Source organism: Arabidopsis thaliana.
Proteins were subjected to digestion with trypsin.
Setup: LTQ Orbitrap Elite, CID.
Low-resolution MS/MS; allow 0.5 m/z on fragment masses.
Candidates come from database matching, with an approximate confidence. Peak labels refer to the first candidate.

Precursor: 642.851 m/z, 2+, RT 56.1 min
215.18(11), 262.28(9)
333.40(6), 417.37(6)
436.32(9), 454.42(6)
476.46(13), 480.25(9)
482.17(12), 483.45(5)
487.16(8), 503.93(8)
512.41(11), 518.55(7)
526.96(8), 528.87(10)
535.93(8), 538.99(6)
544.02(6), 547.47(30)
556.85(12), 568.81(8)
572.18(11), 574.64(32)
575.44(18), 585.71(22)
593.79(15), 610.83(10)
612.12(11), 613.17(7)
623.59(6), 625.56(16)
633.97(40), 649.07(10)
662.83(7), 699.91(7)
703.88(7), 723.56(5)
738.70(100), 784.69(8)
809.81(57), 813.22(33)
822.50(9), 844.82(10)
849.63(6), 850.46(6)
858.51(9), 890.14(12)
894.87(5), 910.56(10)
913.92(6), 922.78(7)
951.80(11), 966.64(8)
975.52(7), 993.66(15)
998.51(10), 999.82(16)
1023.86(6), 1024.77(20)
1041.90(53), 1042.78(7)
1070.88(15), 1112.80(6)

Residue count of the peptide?
Number of residues: 12.

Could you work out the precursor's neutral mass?
From (m/z − 1.00728) × 2 we get 1283.687 Da.

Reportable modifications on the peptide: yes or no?
Yes. Modification list: oxidation to kynurenine on W4.

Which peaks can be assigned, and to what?
738.70 is y7 | 809.81 is y8 | 999.82 is y9 | 1070.88 is y10 | 535.93 is y10++ | 585.71 is y11++ | 215.18 is b2 | 476.46 is b4 | 547.47 is b5 | 1041.90 is b10 | 623.59 is y6-H2O | 1023.86 is b10-H2O | 1024.77 is b10-NH3 | 633.97 is precursor-H2O++ | 1042.78 is b10 isotope

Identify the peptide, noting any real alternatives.
* DVAW[+3.9949]APNLGLPK [90%]

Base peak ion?
m/z 738.70, ion y7, the last 7 residues (PNLGLPK), charge 1+.